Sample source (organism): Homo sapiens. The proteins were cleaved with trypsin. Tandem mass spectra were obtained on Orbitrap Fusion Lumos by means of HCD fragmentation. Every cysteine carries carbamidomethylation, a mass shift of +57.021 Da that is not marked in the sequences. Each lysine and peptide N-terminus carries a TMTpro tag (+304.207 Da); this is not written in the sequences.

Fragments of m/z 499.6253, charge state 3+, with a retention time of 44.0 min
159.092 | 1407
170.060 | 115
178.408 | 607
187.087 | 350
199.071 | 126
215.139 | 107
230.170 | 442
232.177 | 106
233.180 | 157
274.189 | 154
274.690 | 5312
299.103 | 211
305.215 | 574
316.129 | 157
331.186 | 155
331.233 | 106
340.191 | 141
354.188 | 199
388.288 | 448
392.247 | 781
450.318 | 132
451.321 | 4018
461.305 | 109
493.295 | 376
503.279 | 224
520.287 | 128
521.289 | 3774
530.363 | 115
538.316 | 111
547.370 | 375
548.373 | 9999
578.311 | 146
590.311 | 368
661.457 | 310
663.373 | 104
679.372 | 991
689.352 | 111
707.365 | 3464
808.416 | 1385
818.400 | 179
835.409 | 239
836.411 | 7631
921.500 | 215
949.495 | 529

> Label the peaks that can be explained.
- y1, 451.321
- y2, 548.373
- y2++, 274.690
- y3, 661.457
- y3++, 331.233
- b1, 392.247
- b2, 521.289
- b3, 707.365
- b4, 836.411
- b5, 949.495
- y2-H2O, 530.363
- b2-H2O, 503.279
- b3-H2O, 689.352
- b4-H2O, 818.400
- a2, 493.295
- a3, 679.372
- a4, 808.416
- a5, 921.500
- EW internal, 316.129
- Imm-W, 159.092
- cleaved tag, 305.215

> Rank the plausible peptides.
SEWELPK
Reliability: 99%
Other possibilities: nothing close

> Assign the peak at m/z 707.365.
Ion b3 is the peak at m/z 707.365: the first 3 residues (SEW), charge 1+.

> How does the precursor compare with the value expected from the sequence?
The computed m/z is 499.6250; the error is therefore +0.6 ppm.